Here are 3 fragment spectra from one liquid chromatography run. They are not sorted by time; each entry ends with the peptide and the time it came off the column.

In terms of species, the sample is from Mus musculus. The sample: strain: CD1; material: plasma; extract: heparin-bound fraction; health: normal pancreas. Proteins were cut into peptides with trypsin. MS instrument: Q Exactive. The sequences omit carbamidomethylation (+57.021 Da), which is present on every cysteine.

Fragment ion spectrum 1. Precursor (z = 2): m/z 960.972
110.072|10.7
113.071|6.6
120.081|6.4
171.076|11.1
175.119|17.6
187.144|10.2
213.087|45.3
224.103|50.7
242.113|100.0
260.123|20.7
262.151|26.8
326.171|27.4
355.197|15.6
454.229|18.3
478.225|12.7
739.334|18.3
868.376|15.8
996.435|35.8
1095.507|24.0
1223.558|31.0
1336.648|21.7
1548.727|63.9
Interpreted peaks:
175.119 y1 +R
262.151 y2 +S
478.225 y4 +SE
739.334 y6 +NF
868.376 y7 +E
996.435 y8 +Q
1095.507 y9 +V
1223.558 y10 +Q
1336.648 y11 +I
1548.727 y13 +PD
260.123 b3 +AST
242.113 b3-18
355.197 b4-18
213.087 internal PD
326.171 internal LPD
454.229 internal PDIQ
120.081 imm. F
Peptide: ASTLPDIQVQENFSESR
Est. probability: 0.99
Elution time: 51.0 minutes

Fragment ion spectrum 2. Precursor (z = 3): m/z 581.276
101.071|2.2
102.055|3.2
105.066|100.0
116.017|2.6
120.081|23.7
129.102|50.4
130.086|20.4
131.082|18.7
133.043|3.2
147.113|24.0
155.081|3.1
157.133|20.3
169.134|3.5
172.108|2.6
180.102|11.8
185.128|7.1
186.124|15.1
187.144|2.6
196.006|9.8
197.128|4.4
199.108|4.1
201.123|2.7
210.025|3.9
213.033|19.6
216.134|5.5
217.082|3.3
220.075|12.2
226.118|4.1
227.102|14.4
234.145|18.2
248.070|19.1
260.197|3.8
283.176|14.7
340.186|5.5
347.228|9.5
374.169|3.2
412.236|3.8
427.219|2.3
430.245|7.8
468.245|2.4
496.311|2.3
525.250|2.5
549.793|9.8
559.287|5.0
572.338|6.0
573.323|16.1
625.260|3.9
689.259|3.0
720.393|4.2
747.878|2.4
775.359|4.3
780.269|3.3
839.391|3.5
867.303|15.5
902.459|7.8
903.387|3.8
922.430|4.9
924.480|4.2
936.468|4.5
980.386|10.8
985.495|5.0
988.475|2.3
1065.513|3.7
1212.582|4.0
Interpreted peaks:
147.113 y1 +K
234.145 y2 +S
347.228 y3 +I
573.323 y5 +PQ[+0.9840]
720.393 y6 +F
936.468 y8 +SE
1065.513 y9 +E
1212.582 y10 +F
747.878 y13^2 +PGK
248.070 b2 +SC
129.102 y1-18
130.086 y1-17
216.134 y2-18
625.260 b11-17^2
220.075 a2
283.176 internal PGK
340.186 internal PQ[+0.9840]I
374.169 internal EFP
427.219 internal PQ[+0.9840]IS
430.245 internal PGKF
559.287 internal PGKFE
102.055 imm. E
120.081 imm. F
133.043 imm. C(cam)
Peptide: SCPGKFESEFPQ[+0.9840]ISK
Est. probability: 0.95
Elution time: 41.4 minutes

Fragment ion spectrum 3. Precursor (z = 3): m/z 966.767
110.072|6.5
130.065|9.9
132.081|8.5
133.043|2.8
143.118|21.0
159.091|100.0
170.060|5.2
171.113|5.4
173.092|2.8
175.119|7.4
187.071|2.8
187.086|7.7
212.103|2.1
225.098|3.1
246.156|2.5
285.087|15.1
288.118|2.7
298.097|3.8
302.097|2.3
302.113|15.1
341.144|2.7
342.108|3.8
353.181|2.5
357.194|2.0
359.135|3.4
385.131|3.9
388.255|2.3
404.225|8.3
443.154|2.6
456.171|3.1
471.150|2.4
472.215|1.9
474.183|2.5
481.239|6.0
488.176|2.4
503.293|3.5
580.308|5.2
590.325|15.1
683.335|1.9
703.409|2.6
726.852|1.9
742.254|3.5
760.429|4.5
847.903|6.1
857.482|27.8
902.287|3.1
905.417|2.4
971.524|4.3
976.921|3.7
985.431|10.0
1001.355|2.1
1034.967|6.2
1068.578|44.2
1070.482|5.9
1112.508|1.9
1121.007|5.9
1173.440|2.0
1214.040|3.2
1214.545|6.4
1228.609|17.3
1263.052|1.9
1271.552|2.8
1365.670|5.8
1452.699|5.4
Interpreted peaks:
175.119 y1 +R
246.156 y2 +A
404.225 y4 +GT
503.293 y5 +V
590.325 y6 +S
703.409 y7 +I
760.429 y8 +G
857.482 y9 +P
971.524 y10 +N
1068.578 y11 +P
1228.609 y12 +C
1365.670 y13 +H
683.335 y13^2
1452.699 y14 +S
726.852 y14^2
847.903 y17^2 +NGA
905.417 y18^2 +D
985.431 y19^2 +C
1034.967 y20^2 +V
1070.482 y21^2 +A
1121.007 y22^2 +T
1214.040 y24^2 +GE
1271.552 y25^2 +D
171.113 b2 +GL
357.194 b3 +W
472.215 b4 +D
976.921 y19-17^2
1263.052 y25-17^2
143.118 a2
173.092 internal TA
187.071 internal GE
212.103 internal PN
225.098 internal SH
288.118 internal GET
298.097 internal HC
302.097 internal DGE
302.113 internal WD
359.135 internal WDG
385.131 internal SHC
488.176 internal WDGE
110.072 imm. H
133.043 imm. C(cam)
159.091 imm. W
1214.545 y24^2 13C
Peptide: GLWDGETAVCDNGASHCPNPGISVGTAR
Est. probability: 0.99
Elution time: 49.1 minutes